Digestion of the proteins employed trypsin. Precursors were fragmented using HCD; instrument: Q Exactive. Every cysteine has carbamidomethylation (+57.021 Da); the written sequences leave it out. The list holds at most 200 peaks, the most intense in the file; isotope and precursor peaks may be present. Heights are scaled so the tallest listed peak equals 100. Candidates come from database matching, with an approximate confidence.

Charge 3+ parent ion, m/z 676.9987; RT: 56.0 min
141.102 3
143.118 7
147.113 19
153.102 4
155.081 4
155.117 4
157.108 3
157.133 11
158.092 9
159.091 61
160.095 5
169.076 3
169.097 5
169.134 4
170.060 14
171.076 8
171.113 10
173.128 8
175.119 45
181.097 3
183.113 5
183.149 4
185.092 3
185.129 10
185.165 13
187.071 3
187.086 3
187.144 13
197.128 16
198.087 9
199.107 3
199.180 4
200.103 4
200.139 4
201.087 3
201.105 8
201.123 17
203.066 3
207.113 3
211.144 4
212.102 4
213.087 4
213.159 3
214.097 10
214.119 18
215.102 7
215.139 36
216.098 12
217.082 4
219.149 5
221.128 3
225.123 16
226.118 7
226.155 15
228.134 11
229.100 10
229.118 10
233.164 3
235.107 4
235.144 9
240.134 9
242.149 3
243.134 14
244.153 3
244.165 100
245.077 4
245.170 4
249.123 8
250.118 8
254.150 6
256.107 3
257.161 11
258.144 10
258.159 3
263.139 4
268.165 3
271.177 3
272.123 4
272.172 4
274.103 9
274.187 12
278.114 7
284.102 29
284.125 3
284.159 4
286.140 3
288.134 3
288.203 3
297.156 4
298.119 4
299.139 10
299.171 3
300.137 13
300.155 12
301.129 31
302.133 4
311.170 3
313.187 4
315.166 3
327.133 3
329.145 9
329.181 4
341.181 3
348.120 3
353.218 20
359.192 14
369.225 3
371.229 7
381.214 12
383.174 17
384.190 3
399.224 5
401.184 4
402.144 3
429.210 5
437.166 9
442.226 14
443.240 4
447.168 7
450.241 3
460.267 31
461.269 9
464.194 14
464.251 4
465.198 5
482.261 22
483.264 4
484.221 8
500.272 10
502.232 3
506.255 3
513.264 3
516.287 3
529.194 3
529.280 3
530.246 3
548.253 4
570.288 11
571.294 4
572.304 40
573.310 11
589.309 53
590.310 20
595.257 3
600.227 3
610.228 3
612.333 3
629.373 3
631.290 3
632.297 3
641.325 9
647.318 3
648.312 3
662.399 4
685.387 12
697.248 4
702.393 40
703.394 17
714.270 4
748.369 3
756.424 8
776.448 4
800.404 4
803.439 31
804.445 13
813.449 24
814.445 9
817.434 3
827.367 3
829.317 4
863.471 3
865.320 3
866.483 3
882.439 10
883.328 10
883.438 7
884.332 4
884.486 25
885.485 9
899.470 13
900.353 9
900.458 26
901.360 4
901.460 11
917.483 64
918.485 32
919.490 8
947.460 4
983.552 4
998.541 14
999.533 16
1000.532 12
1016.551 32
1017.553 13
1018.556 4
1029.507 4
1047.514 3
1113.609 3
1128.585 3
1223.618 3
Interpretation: WNYYSDAIVNTLEWVR
Estimated confidence: very strong, 99%
Could also be: nothing close
Mods: none
Elemental formula: C95H133N23O27
Theoretical neutral mass: 2027.9741 Da
Bonds covered: 12 of 15
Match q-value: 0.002
Residues whose order the peaks leave open: W1-N2, Y4-D6
Annotated peaks:
y1-H2O	157.108
y1-NH3	158.092
imm W	159.091
imm W isotope	160.095
y1	175.119
y2-NH3	257.161
int SDA	274.103
y2	274.187
b2-NH3	284.102
int VNT-H2O	297.156
int DAI	300.155
b2	301.129
b2 isotope	302.133
int NTL-H2O	311.170
int VNT	315.166
int NTL	329.181
int DAIV	399.224
int LEW	429.210
int YSDA	437.166
y3-NH3	443.240
b3-NH3	447.168
y7-H2O++	450.241
y3	460.267
y3 isotope	461.269
b3	464.194
b3 isotope	465.198
int YYSD	529.194
y4	589.309
y4 isotope	590.310
b4-NH3	610.228
y5	702.393
y5 isotope	703.394
y6	803.439
y6 isotope	804.445
b6	829.317
b7-NH3	883.328
b7-NH3 isotope	884.332
y7-H2O	899.470
b7	900.353
y7-NH3	900.458
b7 isotope	901.360
y7-NH3 isotope	901.460
y7	917.483
y7 isotope	918.485
y7 2nd isotope	919.490
y8-H2O	998.541
y8-NH3	999.533
y8-NH3 isotope	1000.532
y8	1016.551
y8 isotope	1017.553
y8 2nd isotope	1018.556